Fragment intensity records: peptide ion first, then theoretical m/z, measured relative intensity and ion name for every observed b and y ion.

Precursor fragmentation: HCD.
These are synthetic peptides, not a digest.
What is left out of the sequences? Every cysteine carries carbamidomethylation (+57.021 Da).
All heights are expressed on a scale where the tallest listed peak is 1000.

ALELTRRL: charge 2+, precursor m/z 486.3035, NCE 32
[185.1284,1000](b2) [273.1795,400](y4^2) [314.1711,400](b3) [329.7216,800](y5^2)
[394.2429,400](y6^2) [420.7561,400](b7^2) [450.7849,200](y7^2)

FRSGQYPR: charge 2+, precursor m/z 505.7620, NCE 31
[175.1190,690](y1) [272.1717,290](y2) [304.1768,240](b2) [391.2088,130](b3)
[432.2278,190](y7^2) [435.2350,110](y3) [576.2889,240](b5) [620.3151,280](y5)
[707.3471,1000](y6) [739.3522,760](b6) [836.4050,130](b7)

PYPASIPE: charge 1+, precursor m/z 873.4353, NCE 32
[245.1132,620](y2) [261.1234,1000](b2) [358.1761,330](b3) [429.2133,890](b4)
[516.2453,530](b5) [613.3192,270](y6) [629.3293,210](b6)